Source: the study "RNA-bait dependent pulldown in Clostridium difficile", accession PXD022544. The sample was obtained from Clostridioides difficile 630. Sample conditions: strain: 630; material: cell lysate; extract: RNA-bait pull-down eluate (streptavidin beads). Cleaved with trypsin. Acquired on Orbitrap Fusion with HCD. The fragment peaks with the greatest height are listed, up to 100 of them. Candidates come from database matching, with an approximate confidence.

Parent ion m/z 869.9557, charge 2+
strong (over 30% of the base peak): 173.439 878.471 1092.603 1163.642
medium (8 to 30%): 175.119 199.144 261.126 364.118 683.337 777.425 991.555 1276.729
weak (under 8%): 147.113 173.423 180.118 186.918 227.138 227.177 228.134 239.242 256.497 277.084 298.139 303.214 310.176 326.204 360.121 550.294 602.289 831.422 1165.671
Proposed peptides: {"VSEM(+15.99)LATLTGAVFVER": "99%"}
Molecular formula: C76H127N19O25S; Monoisotopic mass: 1737.8971 Da; Error: -0.2 ppm; Bonds covered: 8 of 15; From protein: Ferredoxin/flavodoxin oxidoreductase,beta subunit (CD630_01170, Q18CK7); Observed mass: 1737.897 Da; Order taken from the database: V1-M4, G10-V12, F13-E15
Peak annotations: y1 at 175.119, y4 at 550.294, y7 at 777.425, y8 at 878.471, y9 at 991.555, y10 at 1092.603, y11 at 1163.642, y12 at 1276.729, b3-H2O at 298.139, int. GAV at 228.134, int. M(+15.99)L at 261.126, int. EM(+15.99) at 277.084, int. SEM(+15.99) at 364.118